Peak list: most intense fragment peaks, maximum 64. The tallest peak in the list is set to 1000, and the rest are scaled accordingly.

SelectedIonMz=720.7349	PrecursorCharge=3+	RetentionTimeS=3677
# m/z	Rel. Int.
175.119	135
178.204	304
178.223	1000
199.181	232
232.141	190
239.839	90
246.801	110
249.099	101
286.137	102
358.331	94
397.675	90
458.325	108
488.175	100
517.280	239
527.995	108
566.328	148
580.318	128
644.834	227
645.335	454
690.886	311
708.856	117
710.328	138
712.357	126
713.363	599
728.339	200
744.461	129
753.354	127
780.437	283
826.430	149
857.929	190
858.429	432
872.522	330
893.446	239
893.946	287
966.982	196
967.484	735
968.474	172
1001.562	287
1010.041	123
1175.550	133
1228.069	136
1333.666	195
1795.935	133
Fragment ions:
mz,ion
175.12,y1 +R
744.46,y6
872.52,y8 +GA
1001.56,y9 +E
690.89,y11(2+) +K[GG]H
780.44,b8
580.32,b10(2+) +K[GG]H
644.83,b11(2+) +E
What it could be:
* AAVGRPLDK[GG]HEGALETLLR [very likely]
Elemental formula: C93H158N30O29
Mass error: +0.8 ppm
Share of listed intensity explained: 19%
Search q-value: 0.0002
Protein: Programmed cell death 6-interacting protein (PDCD6IP, Q8WUM4)
Taxon: Homo sapiens
Measured neutral mass: 2159.183 Da
Order taken from the database: A1-D8, K9-H10, G12-A13, L14-L18

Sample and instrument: Organism(s): Homo sapiens. The sample: strain: HEK293T; material: cells; genotype: mysterin RING finger and ATPase mutant (H4014N/K2426A/K2775A) overexpression; extract: K-ε-GG ubiquitin remnant peptide enrichment. Digestion enzyme: trypsin. The instrument in this experiment was Orbitrap Fusion Lumos; ions were fragmented by HCD.